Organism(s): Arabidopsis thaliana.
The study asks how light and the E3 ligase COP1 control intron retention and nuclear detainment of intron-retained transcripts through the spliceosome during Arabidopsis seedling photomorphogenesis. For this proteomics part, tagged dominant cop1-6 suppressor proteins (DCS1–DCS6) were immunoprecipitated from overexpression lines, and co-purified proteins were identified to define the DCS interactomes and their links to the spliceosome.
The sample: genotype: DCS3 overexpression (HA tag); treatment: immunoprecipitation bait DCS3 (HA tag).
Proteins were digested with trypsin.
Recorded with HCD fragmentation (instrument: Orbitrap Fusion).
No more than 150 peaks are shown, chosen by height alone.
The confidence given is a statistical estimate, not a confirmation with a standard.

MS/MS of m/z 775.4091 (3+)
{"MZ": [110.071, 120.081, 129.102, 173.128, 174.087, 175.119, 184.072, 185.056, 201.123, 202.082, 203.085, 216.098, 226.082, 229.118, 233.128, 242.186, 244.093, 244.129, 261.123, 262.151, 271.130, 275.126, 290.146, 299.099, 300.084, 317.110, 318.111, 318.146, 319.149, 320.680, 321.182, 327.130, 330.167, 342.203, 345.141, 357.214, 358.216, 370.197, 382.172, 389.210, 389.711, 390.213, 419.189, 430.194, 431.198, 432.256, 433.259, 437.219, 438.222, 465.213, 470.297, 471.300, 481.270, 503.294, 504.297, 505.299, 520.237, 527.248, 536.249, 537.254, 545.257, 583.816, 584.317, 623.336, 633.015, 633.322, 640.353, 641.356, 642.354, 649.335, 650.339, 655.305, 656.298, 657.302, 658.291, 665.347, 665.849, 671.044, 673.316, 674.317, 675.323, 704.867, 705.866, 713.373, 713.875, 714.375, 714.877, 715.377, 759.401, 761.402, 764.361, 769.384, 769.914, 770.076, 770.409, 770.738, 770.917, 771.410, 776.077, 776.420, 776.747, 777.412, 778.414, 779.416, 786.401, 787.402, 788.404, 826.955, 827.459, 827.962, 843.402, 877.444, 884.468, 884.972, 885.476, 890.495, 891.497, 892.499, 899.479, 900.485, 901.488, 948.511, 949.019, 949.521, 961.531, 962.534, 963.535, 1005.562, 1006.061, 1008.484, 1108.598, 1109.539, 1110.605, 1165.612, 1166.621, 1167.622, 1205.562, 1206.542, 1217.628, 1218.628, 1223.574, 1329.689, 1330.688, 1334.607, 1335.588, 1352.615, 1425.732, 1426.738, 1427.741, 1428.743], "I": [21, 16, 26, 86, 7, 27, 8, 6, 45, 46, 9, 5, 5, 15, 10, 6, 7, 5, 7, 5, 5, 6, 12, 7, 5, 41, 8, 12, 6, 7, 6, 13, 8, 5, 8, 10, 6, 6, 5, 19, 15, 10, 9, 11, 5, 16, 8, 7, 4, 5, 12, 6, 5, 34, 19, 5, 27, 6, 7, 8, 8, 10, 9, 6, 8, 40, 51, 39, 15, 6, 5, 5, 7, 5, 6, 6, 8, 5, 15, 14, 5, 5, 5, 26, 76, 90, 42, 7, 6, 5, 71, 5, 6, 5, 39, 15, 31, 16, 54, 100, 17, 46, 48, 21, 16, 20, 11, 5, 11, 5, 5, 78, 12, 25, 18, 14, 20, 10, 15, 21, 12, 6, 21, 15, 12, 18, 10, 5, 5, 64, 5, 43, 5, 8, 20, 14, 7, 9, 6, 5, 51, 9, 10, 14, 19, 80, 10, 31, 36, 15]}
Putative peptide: NSDLKDILPYGFAIHHAGLSR
P(correct): 0.99
Other possibilities: none close
PTMs: none | Calculated mass: 2323.2073 Da | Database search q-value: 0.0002 | Neutral mass: 2323.205 Da
Fragment assignments: y1 175.12, y2 262.15, y4 432.26, y5 503.29, y6 640.35, y6^2 320.68, y7 777.41, y7^2 389.21, y8 890.50, y9 961.53, y9^2 481.27, y10 1108.60, y11 1165.61, y13 1425.73, y13^2 713.37, y14^2 769.91, b2 202.08, b3 317.11, b4 430.19, b6 673.32, b7 786.40, b8 899.48, y7-18 759.40, y14-17^2 761.40, b2-18 184.07, b2-17 185.06, b3-18 299.10, b3-17 300.08, b6-18 655.31, a2 174.09, internal PYG 318.15, internal DIL 342.20, internal DLK 357.21, internal PYGF 465.21, internal LKDI 470.30, internal PYGFA 536.25, internal PYGFAI 649.34, imm H 110.07, imm F 120.08, b2 M+1 203.09, b3 M+1 318.11, internal PYG M+1 319.15, y7^2 M+1 389.71, y7^2 M+2 390.21, b4 M+1 431.20, y4 M+1 433.26, internal LKDI M+1 471.30, y5 M+1 504.30, y5 M+2 505.30, y6 M+1 641.36, y6 M+2 642.35